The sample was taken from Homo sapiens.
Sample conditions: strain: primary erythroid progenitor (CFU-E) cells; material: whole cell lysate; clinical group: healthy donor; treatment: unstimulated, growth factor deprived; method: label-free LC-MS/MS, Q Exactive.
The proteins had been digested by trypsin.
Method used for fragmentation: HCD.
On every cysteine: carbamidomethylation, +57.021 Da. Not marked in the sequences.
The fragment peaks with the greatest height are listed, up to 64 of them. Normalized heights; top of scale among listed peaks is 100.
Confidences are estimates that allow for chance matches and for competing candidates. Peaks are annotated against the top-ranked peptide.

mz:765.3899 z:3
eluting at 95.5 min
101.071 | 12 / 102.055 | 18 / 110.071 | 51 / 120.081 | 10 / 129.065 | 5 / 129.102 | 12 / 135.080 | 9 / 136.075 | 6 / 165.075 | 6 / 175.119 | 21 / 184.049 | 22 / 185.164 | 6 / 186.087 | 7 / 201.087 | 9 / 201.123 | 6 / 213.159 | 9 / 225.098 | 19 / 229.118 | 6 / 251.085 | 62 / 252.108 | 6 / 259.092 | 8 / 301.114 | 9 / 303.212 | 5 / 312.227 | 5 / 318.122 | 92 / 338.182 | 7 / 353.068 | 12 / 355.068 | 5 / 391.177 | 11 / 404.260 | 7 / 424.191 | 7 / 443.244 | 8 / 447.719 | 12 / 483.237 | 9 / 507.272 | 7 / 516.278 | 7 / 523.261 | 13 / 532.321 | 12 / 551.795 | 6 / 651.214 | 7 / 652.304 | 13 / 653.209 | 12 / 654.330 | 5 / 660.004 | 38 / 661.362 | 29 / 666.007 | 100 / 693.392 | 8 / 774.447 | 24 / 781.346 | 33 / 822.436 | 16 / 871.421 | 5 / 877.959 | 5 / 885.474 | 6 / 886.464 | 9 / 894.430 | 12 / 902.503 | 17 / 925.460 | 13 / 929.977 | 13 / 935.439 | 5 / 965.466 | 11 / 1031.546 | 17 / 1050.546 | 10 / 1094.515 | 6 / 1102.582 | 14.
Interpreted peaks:
666.01,y17³⁺
110.07,imm H
661.36,y5
774.45,y6
175.12,y1
102.06,imm E
1031.55,y8
902.50,y7
822.44,y14²⁺
1102.58,y9
929.98,y16²⁺
523.26,b4
532.32,y4
101.07,imm Q
886.46,y15²⁺
443.24,y7-NH3²⁺
424.19,internal HSQA
404.26,y3
507.27,y8-H2O²⁺
516.28,y8²⁺
885.47,y7-NH3
551.80,y9²⁺
303.21,y2
Hits:
#1 [Acetyl]-QKHSQAVEELAEQLEQTKR (prob. 0.90)
Molecular formula: C96H160N30O35
Error: -8.0 ppm
Matched intensity: 43%
Protein: Myosin-9 (MYH9, P35579)
Position in protein: 1192-1210
Taxon: Homo sapiens
Precursor neutral mass: 2293.148 Da